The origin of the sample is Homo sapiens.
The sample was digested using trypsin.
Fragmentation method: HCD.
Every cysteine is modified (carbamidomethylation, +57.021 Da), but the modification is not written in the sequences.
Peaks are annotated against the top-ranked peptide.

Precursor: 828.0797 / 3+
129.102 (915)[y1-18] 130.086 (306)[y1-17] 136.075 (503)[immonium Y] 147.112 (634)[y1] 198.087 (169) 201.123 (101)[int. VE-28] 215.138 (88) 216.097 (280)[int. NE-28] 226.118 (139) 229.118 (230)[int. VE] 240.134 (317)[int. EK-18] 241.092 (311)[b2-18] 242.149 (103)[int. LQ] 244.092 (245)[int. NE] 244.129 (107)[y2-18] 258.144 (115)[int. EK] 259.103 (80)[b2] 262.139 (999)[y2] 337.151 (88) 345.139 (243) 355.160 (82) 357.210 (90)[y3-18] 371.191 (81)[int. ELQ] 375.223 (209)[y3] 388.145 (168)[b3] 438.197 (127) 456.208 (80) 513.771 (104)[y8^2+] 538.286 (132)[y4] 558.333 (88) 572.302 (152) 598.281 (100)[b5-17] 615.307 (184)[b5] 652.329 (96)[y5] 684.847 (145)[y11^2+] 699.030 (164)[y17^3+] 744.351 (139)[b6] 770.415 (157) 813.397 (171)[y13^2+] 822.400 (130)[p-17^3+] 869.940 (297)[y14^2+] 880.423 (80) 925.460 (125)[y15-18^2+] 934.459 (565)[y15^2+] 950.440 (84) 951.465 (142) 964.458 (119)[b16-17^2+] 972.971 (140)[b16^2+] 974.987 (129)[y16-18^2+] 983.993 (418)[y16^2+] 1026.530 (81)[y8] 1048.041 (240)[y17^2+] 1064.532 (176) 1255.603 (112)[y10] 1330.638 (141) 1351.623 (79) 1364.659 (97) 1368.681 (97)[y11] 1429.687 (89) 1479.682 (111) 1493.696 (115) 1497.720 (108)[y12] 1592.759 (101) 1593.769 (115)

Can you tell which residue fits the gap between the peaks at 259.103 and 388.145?
The interval measures 129.042 and matches glutamate (E), residue mass 129.043.

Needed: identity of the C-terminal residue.
It is lysine (K).

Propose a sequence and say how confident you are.
1. [+43.0058]-TNEKVELQELNDRFANYIDK: 0.99